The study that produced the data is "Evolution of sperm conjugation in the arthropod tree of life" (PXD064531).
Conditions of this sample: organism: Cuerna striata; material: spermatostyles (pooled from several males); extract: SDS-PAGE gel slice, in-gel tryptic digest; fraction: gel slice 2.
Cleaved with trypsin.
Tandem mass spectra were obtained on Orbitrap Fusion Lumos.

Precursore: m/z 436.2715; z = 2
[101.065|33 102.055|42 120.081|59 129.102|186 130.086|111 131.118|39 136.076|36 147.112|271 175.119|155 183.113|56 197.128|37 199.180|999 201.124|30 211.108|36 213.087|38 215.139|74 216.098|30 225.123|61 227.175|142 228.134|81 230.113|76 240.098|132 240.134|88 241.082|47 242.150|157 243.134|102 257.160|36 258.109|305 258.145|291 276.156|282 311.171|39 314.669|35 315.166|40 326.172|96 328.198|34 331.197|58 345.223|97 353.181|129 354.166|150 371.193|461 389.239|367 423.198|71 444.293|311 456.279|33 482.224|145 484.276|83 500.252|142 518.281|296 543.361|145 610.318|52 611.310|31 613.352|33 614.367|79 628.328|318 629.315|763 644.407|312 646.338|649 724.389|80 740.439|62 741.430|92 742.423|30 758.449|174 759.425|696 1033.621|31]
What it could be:
1. INTVVAVR: 0.99
PTMs: none
Chemical formula: C38H70N12O11
Monoisotopic mass: 870.5287 Da
Explained intensity: 15%
Bond coverage: 6 of 7
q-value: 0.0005
From protein: Cilia- and flagella-associated protein 44 (g.23961, A0A1B6FQT9)
Protein positions: 1347-1354
Precursor neutral mass: 870.528 Da
Residues whose order the peaks leave open: A6-V7
Fragment matches: 175.119 is y1; 211.108 is b2-NH3; 228.134 is b2; 257.160 is y2-NH3; 311.171 is b3-H2O; 328.198 is y3-NH3; 345.223 is y3; 444.293 is y4; 543.361 is y5; 644.407 is y6; 740.439 is y7-H2O; 741.430 is y7-NH3; 758.449 is y7
Likely co-fragmented peptide: LLQEIEK, charge 2, m/z 436.76; its peaks: 147.112 is y1; 227.175 is b2; 276.156 is y2; 389.239 is y3; 484.276 is b4; 518.281 is y4; 646.338 is y5; 759.425 is y6